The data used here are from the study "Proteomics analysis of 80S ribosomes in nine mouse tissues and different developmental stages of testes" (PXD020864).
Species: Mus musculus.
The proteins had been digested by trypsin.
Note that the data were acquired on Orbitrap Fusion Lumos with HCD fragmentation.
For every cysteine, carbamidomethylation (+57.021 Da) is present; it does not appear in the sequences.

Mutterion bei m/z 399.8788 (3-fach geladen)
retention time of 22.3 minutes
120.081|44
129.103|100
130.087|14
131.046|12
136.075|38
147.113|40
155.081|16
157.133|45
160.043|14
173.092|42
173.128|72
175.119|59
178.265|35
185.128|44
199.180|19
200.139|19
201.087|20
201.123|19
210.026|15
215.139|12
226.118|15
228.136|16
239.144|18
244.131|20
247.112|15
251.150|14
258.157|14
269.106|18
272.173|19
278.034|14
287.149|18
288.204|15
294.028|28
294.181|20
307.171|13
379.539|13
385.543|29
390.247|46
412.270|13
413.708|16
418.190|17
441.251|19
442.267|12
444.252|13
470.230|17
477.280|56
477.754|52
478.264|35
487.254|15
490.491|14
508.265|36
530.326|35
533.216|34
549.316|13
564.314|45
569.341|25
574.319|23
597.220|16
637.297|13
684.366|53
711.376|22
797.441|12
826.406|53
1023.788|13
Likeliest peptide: (+43.01)-SLKDFSSSKR
How sure: 80%
Observed mass: 1196.615 Da
Peak labels:
- 175.119: y1
- 477.280: y4
- 826.406: y7
- 477.754: y8²⁺
- 390.247: y3
- 564.314: y5
- 120.081: Imm-F
- 711.376: y6
- 244.131: b2
- 239.144: y4²⁺
- 470.230: b4-NH3
- 413.708: y7²⁺
- 487.254: b4
- 226.118: b2-H2O
- 131.046: b1